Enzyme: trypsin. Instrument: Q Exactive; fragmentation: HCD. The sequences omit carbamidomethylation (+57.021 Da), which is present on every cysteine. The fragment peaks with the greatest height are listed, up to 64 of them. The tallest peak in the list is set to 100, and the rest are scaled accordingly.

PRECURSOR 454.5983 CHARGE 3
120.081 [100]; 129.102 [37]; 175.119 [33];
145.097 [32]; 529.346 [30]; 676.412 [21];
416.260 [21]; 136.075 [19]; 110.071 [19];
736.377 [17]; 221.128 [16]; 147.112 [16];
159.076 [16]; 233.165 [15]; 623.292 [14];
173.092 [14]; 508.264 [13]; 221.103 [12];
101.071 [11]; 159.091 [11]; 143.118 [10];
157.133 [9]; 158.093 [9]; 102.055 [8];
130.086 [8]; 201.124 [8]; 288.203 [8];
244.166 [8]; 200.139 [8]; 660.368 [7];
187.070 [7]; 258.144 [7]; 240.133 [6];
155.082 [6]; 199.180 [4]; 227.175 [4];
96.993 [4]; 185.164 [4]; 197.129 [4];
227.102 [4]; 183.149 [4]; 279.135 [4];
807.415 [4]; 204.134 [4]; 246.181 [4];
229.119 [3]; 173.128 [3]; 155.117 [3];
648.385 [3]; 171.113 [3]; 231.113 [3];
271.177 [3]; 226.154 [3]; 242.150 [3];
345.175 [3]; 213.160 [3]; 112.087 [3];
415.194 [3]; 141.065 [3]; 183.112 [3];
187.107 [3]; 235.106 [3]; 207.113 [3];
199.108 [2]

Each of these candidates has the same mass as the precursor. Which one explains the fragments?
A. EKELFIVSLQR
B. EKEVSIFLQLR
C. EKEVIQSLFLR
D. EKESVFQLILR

Answer: B, EKEVSIFLQLR. Looking at matched b and y ions, we get 3 for A, 6 for B, 3 for C and 3 for D.

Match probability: 0.95
Ion assignments: 175.12 is y1, 288.20 is y2, 416.26 is y3, 529.35 is y4, 676.41 is y5, 258.14 is b2, 158.09 is y1-NH3, 271.18 is y2-NH3, 240.13 is b2-H2O, 102.06 is a1, 101.07 is immonium Q, 112.09 is immonium R-NH3, 120.08 is immonium F
Probably mixed in: TALDFWR/2 at m/z 454.74, with 173.09 is b2, 508.26 is y3, 623.29 is y4, 736.38 is y5, 807.42 is y6